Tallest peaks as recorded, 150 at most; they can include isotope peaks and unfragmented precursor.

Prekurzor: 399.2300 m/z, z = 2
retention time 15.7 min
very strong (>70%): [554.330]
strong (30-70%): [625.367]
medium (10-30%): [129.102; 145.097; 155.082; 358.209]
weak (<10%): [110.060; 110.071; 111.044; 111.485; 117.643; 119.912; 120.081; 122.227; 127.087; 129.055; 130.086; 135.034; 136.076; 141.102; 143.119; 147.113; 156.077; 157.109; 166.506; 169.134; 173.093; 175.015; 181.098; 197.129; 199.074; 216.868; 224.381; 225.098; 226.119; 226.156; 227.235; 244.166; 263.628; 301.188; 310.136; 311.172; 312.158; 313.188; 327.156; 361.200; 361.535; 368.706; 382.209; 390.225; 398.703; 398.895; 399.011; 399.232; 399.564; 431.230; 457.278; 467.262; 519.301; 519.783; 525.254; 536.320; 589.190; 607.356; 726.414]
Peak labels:
ion	m/z
y1 +K	147.113
y2 +P	244.166
y3 +G	301.188
y4 +G	358.209
y5 +V	457.278
y6 +P	554.330
y7 +A	625.367
y7^2+	313.188
y8 +T	726.414
b2 +AT	173.093
y1-H2O	129.102
y1-NH3	130.086
y2-H2O	226.156
b2-H2O	155.082
b3-H2O	226.119
a2	145.097
precursor-H2O^2+	390.225
precursor^2+	399.232
int(PV-CO)	169.134
int(PV)	197.129
int(PVGG)	311.172
ID: ATAPVGGPK (prob. 99%)
Modifications: none | Calculated mass: 796.4443 Da | Intensity explained: 75% | Cleavages seen: 8 of 8 | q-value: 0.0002 | Protein match: Aurora kinase A (AURKA, O14965) | Residues: 15-23 | Organism: Homo sapiens | Neutral mass: 796.445 Da

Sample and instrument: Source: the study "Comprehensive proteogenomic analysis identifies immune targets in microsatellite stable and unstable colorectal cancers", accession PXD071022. Sample organism: Homo sapiens. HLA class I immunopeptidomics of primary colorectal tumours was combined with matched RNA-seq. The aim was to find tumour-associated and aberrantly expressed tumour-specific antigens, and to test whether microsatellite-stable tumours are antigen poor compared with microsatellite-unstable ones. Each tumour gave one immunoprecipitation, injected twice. The sample: material: primary tumor tissue (colon); clinical group: colorectal adenocarcinoma; extract: HLA class I peptides (W6/32 immunoprecipitation). Digestion enzyme: none used. What were the spectra measured on? Orbitrap Ascend.